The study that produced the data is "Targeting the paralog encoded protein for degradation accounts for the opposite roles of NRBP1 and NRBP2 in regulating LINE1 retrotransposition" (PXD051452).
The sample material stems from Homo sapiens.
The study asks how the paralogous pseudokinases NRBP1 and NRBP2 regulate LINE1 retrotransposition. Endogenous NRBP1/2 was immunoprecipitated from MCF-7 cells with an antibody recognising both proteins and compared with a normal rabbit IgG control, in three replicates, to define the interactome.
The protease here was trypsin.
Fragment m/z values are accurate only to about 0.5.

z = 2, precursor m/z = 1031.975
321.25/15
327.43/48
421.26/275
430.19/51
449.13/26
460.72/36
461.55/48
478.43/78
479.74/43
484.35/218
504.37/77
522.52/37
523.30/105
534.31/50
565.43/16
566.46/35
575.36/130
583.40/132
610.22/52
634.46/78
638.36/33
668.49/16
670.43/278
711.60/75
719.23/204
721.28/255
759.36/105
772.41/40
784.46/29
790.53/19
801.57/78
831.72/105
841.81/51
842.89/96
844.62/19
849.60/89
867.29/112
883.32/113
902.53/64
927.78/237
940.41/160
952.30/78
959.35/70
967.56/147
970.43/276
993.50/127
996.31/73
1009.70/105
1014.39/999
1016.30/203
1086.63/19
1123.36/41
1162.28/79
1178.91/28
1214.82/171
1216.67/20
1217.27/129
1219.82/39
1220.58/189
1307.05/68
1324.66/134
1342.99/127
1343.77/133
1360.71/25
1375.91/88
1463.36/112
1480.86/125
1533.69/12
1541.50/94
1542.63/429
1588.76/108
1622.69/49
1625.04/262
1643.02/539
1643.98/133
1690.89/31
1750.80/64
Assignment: (ac)-AAQQAASSSGQGQQAQTPTGF
Assignment confidence: high, 85%
Share of listed intensity explained: 34%
Bonds covered: 10 of 20
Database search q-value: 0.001
Source protein: Isoform 3 of Casein kinase I isoform alpha (CSNK1A1, P48729-3)
Organism: Homo sapiens
Observed mass: 2061.935 Da
Residues whose order the peaks leave open: A1-Q3, G10-G12, A15-Q16, P18-F21
Peaks accounted for: {"b17+": 1643.02, "b7+": 670.43, "y4+": 421.26, "b17-H2O+": 1625.04, "y7+": 721.28, "a5+": 484.35, "b13+": 1214.82, "b14-H2O+": 1324.66, "b17+ isotope": 1643.98, "b6+": 583.40, "y15+": 1480.86, "y8+": 849.60, "y14-H2O+": 1375.91, "y5-H2O+": 504.37, "y18+": 1750.80, "y17+": 1622.69, "y12+": 1219.82, "y5+": 522.52, "b6-NH3+": 566.46, "b9+": 844.62, "b12+": 1086.63, "b6-H2O+": 565.43}